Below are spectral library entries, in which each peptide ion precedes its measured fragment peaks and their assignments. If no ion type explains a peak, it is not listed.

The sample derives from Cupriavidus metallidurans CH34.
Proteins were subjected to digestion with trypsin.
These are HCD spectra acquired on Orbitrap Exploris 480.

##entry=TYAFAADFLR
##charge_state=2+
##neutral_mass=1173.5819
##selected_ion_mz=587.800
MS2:
136.076[21%] Imm-Y, 143.081[4%] internal AA, 158.092[4%] y1-NH3, 175.119[20%] y1, 191.118[7%] internal AF-CO,
207.112[4%] internal YA-CO, 219.113[7%] internal AF, 235.107[4%] internal YA, 237.123[100%] a2, 265.118[34%] b2,
271.176[3%] y2-NH3, 290.150[3%] internal AFA, 336.155[11%] b3, 405.177[3%] internal FAAD, 435.271[17%] y3,
550.299[5%] y4, 621.335[12%] y5, 692.374[21%] y6, 839.441[25%] y7, 910.478[46%] y8
Confidence: secure, 99%